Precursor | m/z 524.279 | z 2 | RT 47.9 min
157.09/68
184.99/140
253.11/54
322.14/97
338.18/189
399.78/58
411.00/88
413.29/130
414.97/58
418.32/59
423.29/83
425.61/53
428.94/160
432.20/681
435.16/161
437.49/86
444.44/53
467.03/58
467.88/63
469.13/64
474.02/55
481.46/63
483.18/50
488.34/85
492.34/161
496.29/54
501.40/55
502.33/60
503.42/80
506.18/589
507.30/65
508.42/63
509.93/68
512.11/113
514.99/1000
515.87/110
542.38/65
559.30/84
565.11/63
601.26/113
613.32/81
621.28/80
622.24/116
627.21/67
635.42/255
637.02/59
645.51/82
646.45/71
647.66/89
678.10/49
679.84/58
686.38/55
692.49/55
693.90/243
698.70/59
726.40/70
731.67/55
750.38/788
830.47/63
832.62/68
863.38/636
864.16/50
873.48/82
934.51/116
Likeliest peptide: LAIDEALM[Oxidation]R
Certainty: 0.99
Modifications: oxidation on M8
Chemical formula: C44H78N12O15S
Monoisotopic mass: 1046.5430 Da
Matched intensity: 57%
Cleavages seen: 8 of 8
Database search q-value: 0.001
Precursor neutral mass: 1046.543 Da
Residues whose order the peaks leave open: none
Peak assignments:
ion	m/z
precursor-H2O++	514.99
y6	750.38
y7++	432.20
y7	863.38
y4	506.18
y5	635.42
y3	435.16
b2	184.99
b4	413.29
y8	934.51
y2	322.14
b8	873.48
b6	613.32
b7	726.40
y4 iso1	507.30
b5	542.38
y8++	467.88

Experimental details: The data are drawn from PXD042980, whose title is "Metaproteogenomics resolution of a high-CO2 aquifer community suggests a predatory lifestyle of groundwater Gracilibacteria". Conditions of this sample: organism: groundwater microbial community; material: filtered groundwater biomass; setting: high-CO2 cold-water geyser groundwater; extract: SDS protein extract, in-gel tryptic digest. The peptides come from proteins digested with trypsin. Which instrument and fragmentation? LTQ Orbitrap Elite and CID. The fragment scans are low resolution (about ±0.5 m/z).